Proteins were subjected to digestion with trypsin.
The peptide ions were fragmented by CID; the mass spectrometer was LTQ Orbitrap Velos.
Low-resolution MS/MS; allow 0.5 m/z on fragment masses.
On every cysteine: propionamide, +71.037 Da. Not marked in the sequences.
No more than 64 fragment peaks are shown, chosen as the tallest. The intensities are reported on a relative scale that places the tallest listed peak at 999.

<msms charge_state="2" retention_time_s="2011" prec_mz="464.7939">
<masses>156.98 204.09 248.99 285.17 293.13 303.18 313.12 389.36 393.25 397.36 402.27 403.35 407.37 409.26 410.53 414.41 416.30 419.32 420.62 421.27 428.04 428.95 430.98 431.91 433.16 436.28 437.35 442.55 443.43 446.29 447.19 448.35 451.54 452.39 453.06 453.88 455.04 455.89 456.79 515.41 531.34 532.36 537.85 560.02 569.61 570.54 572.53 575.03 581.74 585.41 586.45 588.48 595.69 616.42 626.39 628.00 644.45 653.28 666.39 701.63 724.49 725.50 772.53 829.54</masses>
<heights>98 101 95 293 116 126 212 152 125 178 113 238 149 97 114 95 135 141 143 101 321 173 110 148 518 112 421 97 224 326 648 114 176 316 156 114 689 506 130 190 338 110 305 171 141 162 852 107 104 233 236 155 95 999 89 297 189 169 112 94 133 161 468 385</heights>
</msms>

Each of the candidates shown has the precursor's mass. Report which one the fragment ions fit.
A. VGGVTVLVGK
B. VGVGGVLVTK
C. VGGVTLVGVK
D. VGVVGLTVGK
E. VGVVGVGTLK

(A)
How many b and y ions does each candidate match? 12 for A, 5 for B, 10 for C, 7 for D and 3 for E.

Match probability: 0.99
Peak labels: 616.42 y6, 772.53 y8, 829.54 y9, 285.17 a4 or y3-H2O, 313.12 b4, 515.41 y5, 725.50 b8, 416.30 y4, 303.18 y3, 204.09 y2, 156.98 b2, 626.39 b7